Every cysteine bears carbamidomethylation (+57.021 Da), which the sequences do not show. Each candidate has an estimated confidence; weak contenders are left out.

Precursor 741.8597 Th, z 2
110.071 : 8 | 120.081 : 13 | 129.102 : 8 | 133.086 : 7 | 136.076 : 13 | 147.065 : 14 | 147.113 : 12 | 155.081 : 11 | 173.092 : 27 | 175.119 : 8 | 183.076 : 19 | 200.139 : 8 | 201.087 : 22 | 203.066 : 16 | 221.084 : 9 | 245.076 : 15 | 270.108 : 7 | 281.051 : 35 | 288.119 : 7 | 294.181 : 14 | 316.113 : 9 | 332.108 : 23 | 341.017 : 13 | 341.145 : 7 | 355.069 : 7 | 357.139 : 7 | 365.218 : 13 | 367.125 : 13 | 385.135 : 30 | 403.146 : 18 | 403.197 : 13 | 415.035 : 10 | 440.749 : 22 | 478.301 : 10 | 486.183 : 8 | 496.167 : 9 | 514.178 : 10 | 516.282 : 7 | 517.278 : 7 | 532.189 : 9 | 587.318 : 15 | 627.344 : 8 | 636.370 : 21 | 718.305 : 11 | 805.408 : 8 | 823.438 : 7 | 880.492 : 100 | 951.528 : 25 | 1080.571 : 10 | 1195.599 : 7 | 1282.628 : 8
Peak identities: 147.113 = y1+ +K | 294.181 = y2+ +F | 365.218 = y3+ +A | 478.301 = y4+ +L | 636.370 = y6+ +SA | 880.492 = y8+ +PF | 440.749 = y8++ | 951.528 = y9+ +A | 1080.571 = y10+ +E | 1195.599 = y11+ +D | 1282.628 = y12+ +S | 201.087 = b2+ +EA | 288.119 = b3+ +S | 403.146 = b4+ +D | 532.189 = b5+ +E | 129.102 = y1-H2O+ | 183.076 = b2-H2O+ | 270.108 = b3-H2O+ | 385.135 = b4-H2O+ | 514.178 = b5-H2O+ | 173.092 = a2+ | 203.066 = internal-SD | 245.076 = internal-DE | 316.113 = internal-DEA | 332.108 = internal-SDE | 403.197 = internal-APFS | 516.282 = internal-PFSAL | 587.318 = internal-PFSALA | 120.081 = Imm-F
Candidate sequences:
#1 EASDEAPFSALAFK | very high, 99%
Modifications: none
Monoisotopic mass: 1481.7038 Da
Precursor mass error: +0.7 ppm
Intensity explained: 69%
Neutral mass: 1481.705 Da
Order not fixed by the main ion series: E1-A2, P7-F8, S9-A10

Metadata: Peptides were produced with trypsin as the protease. Acquisition instrument: Orbitrap Astral.